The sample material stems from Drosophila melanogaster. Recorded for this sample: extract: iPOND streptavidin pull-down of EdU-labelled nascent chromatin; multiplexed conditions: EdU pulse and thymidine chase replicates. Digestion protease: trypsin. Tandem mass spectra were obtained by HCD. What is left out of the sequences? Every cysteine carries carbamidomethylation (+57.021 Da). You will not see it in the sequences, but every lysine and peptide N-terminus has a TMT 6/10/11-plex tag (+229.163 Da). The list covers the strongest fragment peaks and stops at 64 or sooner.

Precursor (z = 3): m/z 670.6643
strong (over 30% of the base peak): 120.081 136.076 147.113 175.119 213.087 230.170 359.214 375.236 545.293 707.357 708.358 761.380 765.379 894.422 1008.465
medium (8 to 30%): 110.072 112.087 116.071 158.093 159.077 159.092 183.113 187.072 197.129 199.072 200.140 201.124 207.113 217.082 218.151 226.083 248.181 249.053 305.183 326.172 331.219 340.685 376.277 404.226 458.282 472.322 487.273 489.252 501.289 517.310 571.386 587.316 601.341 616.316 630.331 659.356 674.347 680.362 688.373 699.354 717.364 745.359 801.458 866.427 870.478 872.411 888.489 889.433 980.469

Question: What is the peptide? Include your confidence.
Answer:
1. EWYGENIQSSPDLSR, firm, 99%

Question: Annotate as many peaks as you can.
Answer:
* 175.119 = y1 +R
* 375.236 = y3 +LS
* 587.316 = y5 +PD
* 674.347 = y6 +S
* 761.380 = y7 +S
* 889.433 = y8 +Q
* 359.214 = b1 +E
* 545.293 = b2 +W
* 708.358 = b3 +Y
* 765.379 = b4 +G
* 894.422 = b5 +E
* 1008.465 = b6 +N
* 158.093 = y1-NH3
* 872.411 = y8-NH3
* 331.219 = a1
* 680.362 = a3
* 866.427 = a5
* 980.469 = a6
* 159.077 = internal GE-CO
* 183.113 = internal LS-H2O
* 187.072 = internal GE
* 201.124 = internal LS
* 213.087 = internal PD
* 326.172 = internal PDL
* 112.087 = imm R-NH3
* 136.076 = imm Y
* 159.092 = imm W
* 230.170 = tag ion

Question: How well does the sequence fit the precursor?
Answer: That is an error of +0.9 ppm, since the calculated m/z is 670.6637.